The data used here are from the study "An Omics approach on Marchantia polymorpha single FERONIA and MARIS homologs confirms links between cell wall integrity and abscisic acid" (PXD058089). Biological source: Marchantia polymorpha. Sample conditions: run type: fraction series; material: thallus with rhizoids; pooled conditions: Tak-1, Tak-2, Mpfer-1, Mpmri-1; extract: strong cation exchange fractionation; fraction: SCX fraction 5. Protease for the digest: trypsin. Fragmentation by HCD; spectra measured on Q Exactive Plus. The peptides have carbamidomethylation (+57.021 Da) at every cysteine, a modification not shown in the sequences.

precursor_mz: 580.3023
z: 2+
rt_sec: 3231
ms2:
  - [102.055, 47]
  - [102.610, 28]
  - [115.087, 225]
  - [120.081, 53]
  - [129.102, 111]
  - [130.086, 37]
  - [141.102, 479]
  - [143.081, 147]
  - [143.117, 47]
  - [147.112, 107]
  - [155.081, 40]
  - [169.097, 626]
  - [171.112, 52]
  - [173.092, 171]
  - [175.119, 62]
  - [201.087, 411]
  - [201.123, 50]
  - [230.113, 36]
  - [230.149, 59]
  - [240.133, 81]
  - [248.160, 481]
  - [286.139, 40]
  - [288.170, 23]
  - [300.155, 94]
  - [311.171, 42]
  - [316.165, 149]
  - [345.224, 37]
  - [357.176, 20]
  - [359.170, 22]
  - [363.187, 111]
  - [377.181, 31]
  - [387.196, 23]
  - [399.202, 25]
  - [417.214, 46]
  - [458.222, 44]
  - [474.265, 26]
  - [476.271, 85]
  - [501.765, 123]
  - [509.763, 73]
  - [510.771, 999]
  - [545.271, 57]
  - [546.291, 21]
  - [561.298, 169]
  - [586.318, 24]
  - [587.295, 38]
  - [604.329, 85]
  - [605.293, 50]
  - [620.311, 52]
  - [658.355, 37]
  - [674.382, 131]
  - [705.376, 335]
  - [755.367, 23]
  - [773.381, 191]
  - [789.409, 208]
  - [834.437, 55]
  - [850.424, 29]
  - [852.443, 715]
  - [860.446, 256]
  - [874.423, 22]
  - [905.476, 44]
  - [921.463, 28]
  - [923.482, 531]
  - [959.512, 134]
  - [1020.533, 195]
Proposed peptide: AEVADISEAVR
Probability correct: 99%
Elemental formula: C48H82N14O19; Theoretical neutral mass: 1158.5881 Da; Explained intensity: 20%; Cleavages seen: 8 of 10; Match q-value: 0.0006; Neutral mass: 1158.590 Da; Residues the ladder does not order: A1-E2, A9-V10
Peak annotations:
mz,ion
102.055,Imm-E
173.092,a2
175.119,y1
201.087,b2
300.155,b3
345.224,y3
474.265,y4
561.298,y5
674.382,y6
789.409,y7
860.446,y8
959.512,y9